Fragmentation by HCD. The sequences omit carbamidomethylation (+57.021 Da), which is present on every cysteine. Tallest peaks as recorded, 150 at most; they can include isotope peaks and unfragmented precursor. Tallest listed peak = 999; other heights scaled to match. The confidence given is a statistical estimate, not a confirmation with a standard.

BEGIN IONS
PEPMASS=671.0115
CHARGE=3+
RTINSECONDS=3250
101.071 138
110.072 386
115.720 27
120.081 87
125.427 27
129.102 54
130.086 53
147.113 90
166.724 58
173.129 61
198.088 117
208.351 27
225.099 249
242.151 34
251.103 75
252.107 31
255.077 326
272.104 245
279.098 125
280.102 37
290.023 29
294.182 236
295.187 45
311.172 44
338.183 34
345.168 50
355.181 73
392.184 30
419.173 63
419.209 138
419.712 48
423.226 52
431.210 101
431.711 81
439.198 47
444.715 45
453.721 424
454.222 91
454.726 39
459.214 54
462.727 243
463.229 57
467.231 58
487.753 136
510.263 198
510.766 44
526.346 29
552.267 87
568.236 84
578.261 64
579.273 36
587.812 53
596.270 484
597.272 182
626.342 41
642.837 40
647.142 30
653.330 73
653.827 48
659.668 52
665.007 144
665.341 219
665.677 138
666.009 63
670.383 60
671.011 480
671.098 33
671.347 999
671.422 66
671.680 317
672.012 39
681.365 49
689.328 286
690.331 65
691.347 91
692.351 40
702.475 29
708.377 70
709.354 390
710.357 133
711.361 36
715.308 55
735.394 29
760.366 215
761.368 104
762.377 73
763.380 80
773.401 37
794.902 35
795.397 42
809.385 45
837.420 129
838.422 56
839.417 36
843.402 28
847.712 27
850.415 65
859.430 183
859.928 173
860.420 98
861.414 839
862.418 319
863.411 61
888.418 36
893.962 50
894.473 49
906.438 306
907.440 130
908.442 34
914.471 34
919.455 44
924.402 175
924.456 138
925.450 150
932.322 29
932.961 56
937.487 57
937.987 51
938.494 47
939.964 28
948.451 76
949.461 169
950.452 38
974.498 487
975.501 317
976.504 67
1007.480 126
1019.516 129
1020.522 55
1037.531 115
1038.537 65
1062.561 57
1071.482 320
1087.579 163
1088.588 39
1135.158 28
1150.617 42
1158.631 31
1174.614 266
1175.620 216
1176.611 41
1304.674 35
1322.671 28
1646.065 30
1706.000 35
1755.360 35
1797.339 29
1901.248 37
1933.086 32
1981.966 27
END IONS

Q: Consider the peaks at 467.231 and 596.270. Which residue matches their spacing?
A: The residue mass of glutamate (E) is 129.043, which matches the gap of 129.039.

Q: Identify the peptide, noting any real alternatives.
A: HSIEEIQSLITAHEQ(deam)FK 0.99

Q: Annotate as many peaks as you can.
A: y1 (147.11); y2 (294.18); y3 (423.23); y4 (552.27); y5 (689.33); y5++ (345.17); y6 (760.37); y7 (861.41); y7++ (431.21); y8 (974.50); y8++ (487.75); y9 (1087.58); y10 (1174.61); y10++ (587.81); y12++ (708.38); y15++ (893.96); y16++ (937.49); b2 (225.10); b3 (338.18); b4 (467.23); b5 (596.27); b6 (709.35); b6++ (355.18); b7 (837.42); b7++ (419.21); b8 (924.46); b8++ (462.73); b9 (1037.53); b10 (1150.62); b11++ (626.34); b14++ (794.90); b15++ (859.43); b16++ (932.96); y1-H2O (129.10); y1-NH3 (130.09); y7-H2O (843.40); y11-H2O++ (642.84); b5-H2O (578.26); b6-H2O (691.35); b8-H2O (906.44); b8-H2O++ (453.72); b9-H2O (1019.52); b9-H2O++ (510.26); b15-H2O++ (850.42); precursor-H2O+++ (665.01); precursor-NH3+++ (665.34); precursor+++ (671.01); internal-IQ (242.15); internal-TAHE (439.20); internal-SIEE (459.21); immonium Q (101.07); immonium H (110.07); immonium F (120.08); y2 13C (295.19); b7++ 13C (419.71); y7++ 13C (431.71); b8-H2O++ 13C (454.22); b8-H2O++ 13C2 (454.73); b8++ 13C (463.23); b9-H2O++ 13C (510.77); b5 13C (597.27); precursor-NH3+++ 13C (665.68); precursor-NH3+++ 13C2 (666.01); precursor+++ 13C (671.35); precursor+++ 13C2 (671.68); precursor+++ 13C3 (672.01); y5 13C (690.33); b6-H2O 13C (692.35); b6 13C (710.36); b6 13C2 (711.36); y6 13C (761.37); y6 13C2 (762.38); b14++ 13C (795.40); b7 13C (838.42); b15++ 13C (859.93); y7 13C (862.42); b8-H2O 13C (907.44); b8-H2O 13C2 (908.44); y16++ 13C (937.99); y16++ 13C2 (938.49); y8 13C (975.50); y8 13C2 (976.50); b9-H2O 13C (1020.52); b9 13C (1038.54); y9 13C (1088.59); y10 13C (1175.62)

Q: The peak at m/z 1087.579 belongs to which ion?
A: At m/z 1087.579 the ion is y9, which denotes the last 9 residues (LITAHEQFK), charge 1+.

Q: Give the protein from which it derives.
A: Alpha-actinin-2 (ACTN2, P35609), residues 546 to 562.

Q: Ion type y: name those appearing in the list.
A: y1, y2, y3, y4, y5, y6, y7, y8, y9, y10, y12, y15 and y16.